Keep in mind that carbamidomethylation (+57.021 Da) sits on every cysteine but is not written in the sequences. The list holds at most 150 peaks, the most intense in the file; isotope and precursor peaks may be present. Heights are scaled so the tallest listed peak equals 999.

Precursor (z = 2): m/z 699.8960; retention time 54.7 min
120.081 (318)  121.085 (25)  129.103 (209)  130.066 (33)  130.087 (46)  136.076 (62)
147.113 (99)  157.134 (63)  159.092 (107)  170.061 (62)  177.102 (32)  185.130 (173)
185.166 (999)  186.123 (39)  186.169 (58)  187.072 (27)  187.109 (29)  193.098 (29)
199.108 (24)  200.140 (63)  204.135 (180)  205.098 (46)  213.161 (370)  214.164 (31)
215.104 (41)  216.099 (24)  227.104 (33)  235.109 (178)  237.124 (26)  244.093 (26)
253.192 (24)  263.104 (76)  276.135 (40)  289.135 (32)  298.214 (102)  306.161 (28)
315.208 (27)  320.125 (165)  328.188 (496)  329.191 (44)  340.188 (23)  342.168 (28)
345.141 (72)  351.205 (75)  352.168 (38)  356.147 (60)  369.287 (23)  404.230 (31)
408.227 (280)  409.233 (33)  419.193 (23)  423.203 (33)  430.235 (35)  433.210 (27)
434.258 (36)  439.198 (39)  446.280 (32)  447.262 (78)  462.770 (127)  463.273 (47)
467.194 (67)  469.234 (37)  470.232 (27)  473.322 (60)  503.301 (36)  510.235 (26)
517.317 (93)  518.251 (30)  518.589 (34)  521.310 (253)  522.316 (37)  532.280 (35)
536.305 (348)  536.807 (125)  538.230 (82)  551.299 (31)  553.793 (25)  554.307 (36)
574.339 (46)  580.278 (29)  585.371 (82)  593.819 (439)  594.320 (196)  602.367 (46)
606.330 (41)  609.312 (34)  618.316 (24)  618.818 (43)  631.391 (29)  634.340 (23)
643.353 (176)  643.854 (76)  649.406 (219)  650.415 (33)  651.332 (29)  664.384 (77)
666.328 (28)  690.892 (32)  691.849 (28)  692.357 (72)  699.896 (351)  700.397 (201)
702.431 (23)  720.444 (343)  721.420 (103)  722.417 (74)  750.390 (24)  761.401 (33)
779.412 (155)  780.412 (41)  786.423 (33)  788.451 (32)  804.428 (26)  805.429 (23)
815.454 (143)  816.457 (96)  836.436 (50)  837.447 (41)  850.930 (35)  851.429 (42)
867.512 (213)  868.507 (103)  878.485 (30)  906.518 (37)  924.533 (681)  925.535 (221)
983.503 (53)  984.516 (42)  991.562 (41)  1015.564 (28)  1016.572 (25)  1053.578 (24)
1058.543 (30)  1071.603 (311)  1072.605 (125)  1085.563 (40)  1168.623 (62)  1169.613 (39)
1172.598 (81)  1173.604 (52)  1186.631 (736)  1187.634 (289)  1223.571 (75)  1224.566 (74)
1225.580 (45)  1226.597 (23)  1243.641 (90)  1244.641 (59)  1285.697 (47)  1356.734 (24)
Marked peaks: y5 = 521.31, y6 = 649.41, y7 = 720.44, y8 = 867.51, y8 2+ = 434.26, y9 = 924.53, y9 2+ = 462.77, y10 = 1071.60, y10 2+ = 536.31, y11 = 1186.63, y11 2+ = 593.82, y12 = 1285.70, y12 2+ = 643.35, b2 = 213.16, b3 = 328.19, b5 = 532.28, b7 = 750.39, b8 = 878.49, y2-H2O = 205.10, y11-H2O = 1168.62, a2 = 185.17, p-H2O 2+ = 690.89, p 2+ = 699.90, VD-CO internal = 187.11, AK internal = 200.14, VD internal = 215.10, DF-CO internal = 235.11, DF internal = 263.10, GFA internal = 276.14, DFG internal = 320.13, FGF internal = 352.17, GFAK internal = 404.23, VDFG internal = 419.19, FGFA internal = 423.20, KIGF internal = 446.28, DFGF internal = 467.19, F immonium = 120.08, F immonium isotope = 121.09, a2 isotope = 186.17, b2 isotope = 214.16, b3 isotope = 329.19, y9 2+ isotope = 463.27, y5 isotope = 522.32, y10 2+ isotope = 536.81, y11 2+ isotope = 594.32, y12 2+ isotope = 643.85, y6 isotope = 650.42, p 2+ isotope = 700.40, y9 isotope = 925.54, y10 isotope = 1072.61, y11 isotope = 1187.63
Top hit: LVDFGFAKKIGFG (medium, 70%); alternatively LVDFGFAKIKGFG (very low, 25%)
These differ by one swap of neighbours.
Precursor neutral mass: 1397.777 Da

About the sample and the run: The analysed material came from Homo sapiens. The method of fragmentation was HCD.